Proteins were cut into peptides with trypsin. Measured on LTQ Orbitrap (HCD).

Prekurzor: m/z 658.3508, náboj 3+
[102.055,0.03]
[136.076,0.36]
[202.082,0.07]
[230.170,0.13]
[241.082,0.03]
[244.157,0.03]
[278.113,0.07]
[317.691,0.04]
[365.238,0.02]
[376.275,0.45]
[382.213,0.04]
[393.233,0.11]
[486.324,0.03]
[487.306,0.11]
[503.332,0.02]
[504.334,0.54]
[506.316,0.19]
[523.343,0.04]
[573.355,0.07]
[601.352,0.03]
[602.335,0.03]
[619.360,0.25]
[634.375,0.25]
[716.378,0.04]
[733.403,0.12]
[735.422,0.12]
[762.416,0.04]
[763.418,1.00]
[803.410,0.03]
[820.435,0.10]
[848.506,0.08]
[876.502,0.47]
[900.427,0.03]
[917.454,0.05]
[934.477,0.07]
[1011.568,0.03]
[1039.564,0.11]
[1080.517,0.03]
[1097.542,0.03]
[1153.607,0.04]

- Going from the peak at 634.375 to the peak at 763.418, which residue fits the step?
  The residue mass of glutamate (E) is 129.043, which matches the gap of 129.043.

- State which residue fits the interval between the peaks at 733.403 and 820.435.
  The interval measures 87.032 and matches serine (S), residue mass 87.032.

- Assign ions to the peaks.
  102.055 E immonium; 136.076 Y immonium; 202.082 internal NS; 230.170 tag ion; 244.157 y2-NH3^2; 278.113 internal YN; 365.238 a1; 376.275 y1; 393.233 b1; 486.324 y2-H2O; 487.306 y2-NH3; 504.334 y2; 506.316 b2; 601.352 y3-H2O; 602.335 y3-NH3; 619.360 y3; 634.375 b3; 716.378 y4-NH3; 733.403 y4; 735.422 a4; 763.418 b4; 803.410 y5-NH3; 820.435 y5; 848.506 a5; 876.502 b5; 917.454 y6-NH3; 934.477 y6; 1011.568 a6; 1039.564 b6; 1080.517 y7-NH3; 1097.542 y7; 1153.607 b7

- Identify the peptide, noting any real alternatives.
    [+229.1629]-YLQEIYNSNN[+0.9840]QK[+229.1629]: 0.99

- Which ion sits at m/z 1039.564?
  m/z 1039.564, ion b6, the first 6 residues (YLQEIY), charge 1+.

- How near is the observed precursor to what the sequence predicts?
  The error is -0.1 ppm relative to the theoretical m/z of 658.3509.